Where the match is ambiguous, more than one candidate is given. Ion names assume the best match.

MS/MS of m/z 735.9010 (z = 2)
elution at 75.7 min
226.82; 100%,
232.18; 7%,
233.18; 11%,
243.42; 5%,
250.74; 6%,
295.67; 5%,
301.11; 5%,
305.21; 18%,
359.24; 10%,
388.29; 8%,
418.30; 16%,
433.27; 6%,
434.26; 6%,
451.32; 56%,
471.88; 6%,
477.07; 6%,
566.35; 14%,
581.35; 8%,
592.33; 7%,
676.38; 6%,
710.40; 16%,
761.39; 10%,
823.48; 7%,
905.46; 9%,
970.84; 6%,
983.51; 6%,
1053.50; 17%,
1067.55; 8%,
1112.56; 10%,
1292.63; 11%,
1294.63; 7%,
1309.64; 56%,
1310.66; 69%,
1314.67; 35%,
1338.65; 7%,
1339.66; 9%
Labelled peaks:
tag ion	305.21
y3	359.24
b1	418.30
b2	581.35
b3	710.40
y6	761.39
b4	823.48
b5	983.51
y8	1053.50
b6	1112.56
Match: (+304.21)-LYELC(+57.02)EIAR (0.99)
Modified residues: a TMTpro tag on the N-terminus and carbamidomethylation on C5; Calculated monoisotopic mass: 1469.7873 Da; Error: +0.1 ppm; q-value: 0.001

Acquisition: Peptides were produced with trypsin as the protease. The data come from Orbitrap Fusion Lumos.